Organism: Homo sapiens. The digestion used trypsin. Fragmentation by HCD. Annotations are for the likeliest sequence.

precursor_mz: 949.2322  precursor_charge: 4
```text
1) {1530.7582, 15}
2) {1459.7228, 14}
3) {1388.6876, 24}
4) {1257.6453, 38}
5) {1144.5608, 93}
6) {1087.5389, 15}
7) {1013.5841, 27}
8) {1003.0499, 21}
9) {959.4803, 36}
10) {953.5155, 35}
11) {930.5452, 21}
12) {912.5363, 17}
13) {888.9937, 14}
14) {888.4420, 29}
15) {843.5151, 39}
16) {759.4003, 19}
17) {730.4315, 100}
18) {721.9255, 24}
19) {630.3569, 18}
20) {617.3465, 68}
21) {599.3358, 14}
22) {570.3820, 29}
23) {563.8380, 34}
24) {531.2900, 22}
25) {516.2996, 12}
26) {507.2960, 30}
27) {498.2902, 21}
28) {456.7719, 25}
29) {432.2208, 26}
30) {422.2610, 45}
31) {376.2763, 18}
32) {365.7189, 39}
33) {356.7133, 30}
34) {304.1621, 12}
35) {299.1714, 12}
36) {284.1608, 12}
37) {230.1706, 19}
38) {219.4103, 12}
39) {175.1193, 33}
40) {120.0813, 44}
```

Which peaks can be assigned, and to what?
y1 175.12
y2 304.16
y3 432.22
y4 531.29
y5 630.36
y6 759.40
y7 888.44
y8 959.48
y9 1087.54
y10 1144.56
y11 1257.65
y12 1388.69
y13 1459.72
y14 1530.76
b4 516.30
b5 617.35
b6 730.43
b7 843.52
b8 930.55
b4-H2O 498.29
b5-H2O 599.34
b8-H2O 912.54
b9-H2O 1013.58
int(LAN) 299.17
imm. F 120.08
whole tag 230.17

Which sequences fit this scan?
(+229.16)-ASGATILSTLANLEGEETFEAAMLGQAEEVVQER (secure)

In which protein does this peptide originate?
T-complex protein 1 subunit alpha (TCP1, P17987), residues 322 to 355.

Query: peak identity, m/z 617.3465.
For m/z 617.3465, the assignment is b5: the first 5 residues (ASGAT), charge 1+.

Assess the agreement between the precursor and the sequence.
m/z (calc) = 949.2305; error = +1.7 ppm.

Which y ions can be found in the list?
y1, y2, y3, y4, y5, y6, y7, y8, y9, y10, y11, y12, y13 and y14.